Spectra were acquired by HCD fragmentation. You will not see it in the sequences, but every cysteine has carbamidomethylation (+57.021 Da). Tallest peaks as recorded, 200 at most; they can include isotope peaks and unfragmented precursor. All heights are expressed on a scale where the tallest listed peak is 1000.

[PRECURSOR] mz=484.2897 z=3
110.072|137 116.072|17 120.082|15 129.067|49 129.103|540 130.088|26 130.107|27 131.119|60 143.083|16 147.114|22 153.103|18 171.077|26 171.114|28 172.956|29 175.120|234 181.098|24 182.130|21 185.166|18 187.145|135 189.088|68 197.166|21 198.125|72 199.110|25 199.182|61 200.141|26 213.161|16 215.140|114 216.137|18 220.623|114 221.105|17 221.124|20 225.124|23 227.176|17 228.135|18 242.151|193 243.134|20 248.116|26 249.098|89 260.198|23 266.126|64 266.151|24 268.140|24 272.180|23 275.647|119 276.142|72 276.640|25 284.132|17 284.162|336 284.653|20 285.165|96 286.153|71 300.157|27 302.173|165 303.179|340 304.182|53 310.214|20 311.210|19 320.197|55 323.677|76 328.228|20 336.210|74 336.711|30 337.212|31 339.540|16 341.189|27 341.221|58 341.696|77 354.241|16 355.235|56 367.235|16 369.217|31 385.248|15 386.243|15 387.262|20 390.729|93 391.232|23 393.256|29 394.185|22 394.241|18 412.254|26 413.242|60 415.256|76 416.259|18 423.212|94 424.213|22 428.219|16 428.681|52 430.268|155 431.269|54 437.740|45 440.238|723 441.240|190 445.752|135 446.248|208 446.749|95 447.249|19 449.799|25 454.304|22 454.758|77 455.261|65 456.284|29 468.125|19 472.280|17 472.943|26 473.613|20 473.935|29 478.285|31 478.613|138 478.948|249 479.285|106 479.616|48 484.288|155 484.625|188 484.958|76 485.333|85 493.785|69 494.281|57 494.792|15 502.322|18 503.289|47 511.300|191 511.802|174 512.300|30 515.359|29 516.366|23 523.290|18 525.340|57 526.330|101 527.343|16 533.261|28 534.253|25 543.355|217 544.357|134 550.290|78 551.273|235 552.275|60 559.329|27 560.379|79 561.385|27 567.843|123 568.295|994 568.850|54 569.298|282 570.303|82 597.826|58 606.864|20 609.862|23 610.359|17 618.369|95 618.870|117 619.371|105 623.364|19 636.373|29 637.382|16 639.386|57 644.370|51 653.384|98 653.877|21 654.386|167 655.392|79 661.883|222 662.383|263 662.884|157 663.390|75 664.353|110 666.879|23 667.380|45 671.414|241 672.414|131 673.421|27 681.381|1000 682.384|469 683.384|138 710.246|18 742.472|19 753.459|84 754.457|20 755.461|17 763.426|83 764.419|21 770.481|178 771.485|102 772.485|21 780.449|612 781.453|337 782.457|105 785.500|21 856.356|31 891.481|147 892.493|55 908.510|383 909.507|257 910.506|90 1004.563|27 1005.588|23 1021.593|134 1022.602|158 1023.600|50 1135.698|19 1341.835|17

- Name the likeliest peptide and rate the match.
  KSTLLQVLQHQR
Confidence in the match: almost certain

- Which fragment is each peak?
  y1 +R (175.12); y2 +Q (303.18); y3 +H (440.24); y3^2 (220.62); y4 +Q (568.30); y4^2 (284.65); y5 +L (681.38); y6 +V (780.45); y6^2 (390.73); y7 +Q (908.51); y7^2 (454.76); y8 +L (1021.59); y8^2 (511.30); y9^2 +L (567.84); y10^2 +T (618.37); y11^2 +S (661.88); b2 +KS (216.14); b4 +TL (430.27); b5 +L (543.36); b5^2 (272.18); b6 +Q (671.41); b6^2 (336.21); b7 +V (770.48); y2-NH3 (286.15); y3-NH3 (423.21); y4-H2O (550.29); y4-NH3 (551.27); y4-NH3^2 (276.14); y5-NH3 (664.35); y6-NH3 (763.43); y7-NH3 (891.48); y7-NH3^2 (446.25); y8-NH3 (1004.56); y9-NH3^2 (559.33); b2-H2O (198.13); b2-NH3 (199.11); b3-NH3 (300.16); b4-H2O (412.25); b4-NH3 (413.24); b5-H2O (525.34); b5-NH3 (526.33); b6-NH3 (654.39); b7-NH3 (753.46); a5 (515.36); precursor-H2O^3 (478.29); precursor-NH3^3 (478.61); precursor^3 (484.29); internal ST-H2O (171.08); internal VL-CO (185.17); internal TL-CO (187.15); internal ST (189.09); internal LL-CO (199.18); internal QV-CO (200.14); internal VL (213.16); internal TL (215.14); internal LL (227.18); internal QV (228.14); internal LQ (242.15); internal QH (266.13); internal STL-H2O (284.16); internal STL (302.17); internal LQV (341.22); internal LLQ (355.24); internal QHQ (394.19); internal STLL (415.26); internal LLQV (454.30); internal TLLQ (456.28); immonium H (110.07); y3^2 13C (221.12); internal STL-H2O 13C (285.17); y2 13C (304.18); b6^2 13C (336.71); y6^2 13C (391.23); internal STLL 13C (416.26); y3-NH3 13C (424.21); b4 13C (431.27); y3 13C (441.24); y7-NH3^2 13C (446.75); y7-NH3^2 13C2 (447.25); y7^2 13C (455.26); precursor^3 13C (484.63); precursor^3 13C2 (484.96); y8^2 13C (511.80); y8^2 13C2 (512.30); b5 13C (544.36); y4-NH3 13C (552.28); y4 13C (569.30); y4 13C2 (570.30); y10^2 13C (618.87); y10^2 13C2 (619.37); b6-NH3 13C (655.39); y11^2 13C (662.38); y11^2 13C2 (662.88); y11^2 13C3 (663.39); b6 13C (672.41); b6 13C2 (673.42); y5 13C (682.38); y5 13C2 (683.38); b7-NH3 13C (754.46); b7-NH3 13C2 (755.46); b7 13C (771.49); b7 13C2 (772.49); y6 13C (781.45); y6 13C2 (782.46); y7 13C (909.51); y7 13C2 (910.51); y8 13C (1022.60); y8 13C2 (1023.60)

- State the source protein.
  Tetratricopeptide repeat protein 4 (TTC4, O95801), residues 343 to 354.

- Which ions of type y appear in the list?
  y1, y2, y3, y4, y5, y6, y7, y8, y9, y10 and y11.

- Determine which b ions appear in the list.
  b2, b4, b5, b6 and b7.

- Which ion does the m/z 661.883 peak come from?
  Ion: y11^2. m/z: 661.883. Corresponds to the last 11 residues (STLLQVLQHQR), charge 2+.